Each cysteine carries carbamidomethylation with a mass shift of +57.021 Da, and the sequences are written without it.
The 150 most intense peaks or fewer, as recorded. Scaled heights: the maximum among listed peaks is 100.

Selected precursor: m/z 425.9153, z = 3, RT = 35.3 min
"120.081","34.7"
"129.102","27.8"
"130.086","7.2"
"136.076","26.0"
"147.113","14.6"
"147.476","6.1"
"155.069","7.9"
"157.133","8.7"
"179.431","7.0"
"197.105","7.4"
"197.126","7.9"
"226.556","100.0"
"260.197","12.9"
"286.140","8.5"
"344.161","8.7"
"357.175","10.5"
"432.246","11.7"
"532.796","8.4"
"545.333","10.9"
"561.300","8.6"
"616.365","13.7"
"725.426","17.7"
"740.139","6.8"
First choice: AKPTYVAIGDIK (firm)
Chemical formula: C59H98N14O17 | Cleavages seen: 6 of 11 | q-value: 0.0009 | Stretches of unproven order: A1-Y5, G9-D10
Annotated peaks:
| m/z | ion |
|---|---|
| 147.11 | y1 |
| 260.20 | y2 |
| 432.25 | y4 |
| 545.33 | y5 |
| 616.37 | y6 |
| 561.30 | b5 |
| 129.10 | y1-H2O |
| 130.09 | y1-NH3 |
| 286.14 | internal-IGD |
| 357.18 | internal-AIGD |
| 136.08 | Imm-Y |

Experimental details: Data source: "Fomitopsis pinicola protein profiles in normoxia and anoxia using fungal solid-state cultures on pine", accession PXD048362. The sample originates from Fomitopsis pinicola. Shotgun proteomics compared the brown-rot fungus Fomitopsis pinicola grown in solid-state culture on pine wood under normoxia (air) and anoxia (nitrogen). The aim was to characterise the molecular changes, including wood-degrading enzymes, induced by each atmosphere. Enzymatic digestion was performed using trypsin. Instrument: Orbitrap Exploris 480.